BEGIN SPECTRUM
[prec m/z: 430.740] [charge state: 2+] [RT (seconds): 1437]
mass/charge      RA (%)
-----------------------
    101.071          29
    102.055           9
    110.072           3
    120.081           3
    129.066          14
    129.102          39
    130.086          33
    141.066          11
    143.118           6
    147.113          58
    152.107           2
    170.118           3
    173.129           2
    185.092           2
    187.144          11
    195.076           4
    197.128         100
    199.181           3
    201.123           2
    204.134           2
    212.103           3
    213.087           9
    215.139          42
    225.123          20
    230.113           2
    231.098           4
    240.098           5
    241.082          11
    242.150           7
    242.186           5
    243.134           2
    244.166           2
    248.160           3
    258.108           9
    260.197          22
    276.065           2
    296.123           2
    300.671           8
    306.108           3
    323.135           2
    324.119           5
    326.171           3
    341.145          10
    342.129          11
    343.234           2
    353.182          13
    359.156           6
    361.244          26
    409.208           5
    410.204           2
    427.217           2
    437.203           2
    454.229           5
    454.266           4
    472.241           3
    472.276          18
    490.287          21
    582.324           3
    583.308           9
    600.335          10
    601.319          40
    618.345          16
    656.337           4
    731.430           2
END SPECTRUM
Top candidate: ELQETLK
Reliability: tentative
Runners-up: ELQETIK [tentative]
Precursor neutral mass: 859.465 Da
Annotated peaks under the best match:
147.113 → y1
215.139 → a2
601.319 → y5-NH3
129.102 → y1-H2O
130.086 → y1-NH3
101.071 → immonium Q
361.244 → y3
260.197 → y2
490.287 → y4
225.123 → b2-H2O
472.276 → y4-H2O
618.345 → y5
353.182 → b3-H2O
600.335 → y5-H2O
341.145 → int QET-H2O
213.087 → int ET-H2O
102.055 → a1
258.108 → int QE
300.671 → y5-H2O++
242.150 → int LQ
359.156 → int QET
242.186 → y2-H2O
240.098 → int QE-H2O
231.098 → int ET
472.241 → int LQET
731.430 → y6
243.134 → b2
343.234 → y3-H2O
230.113 → int QE-CO

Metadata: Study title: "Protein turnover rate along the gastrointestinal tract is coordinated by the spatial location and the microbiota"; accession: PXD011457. Source species: Mus musculus. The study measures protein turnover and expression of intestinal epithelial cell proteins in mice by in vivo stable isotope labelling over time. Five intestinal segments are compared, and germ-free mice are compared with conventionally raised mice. The sample: fraction: SAX fraction pH 11. Enzyme used for proteolysis: trypsin. Which fragmentation method? HCD.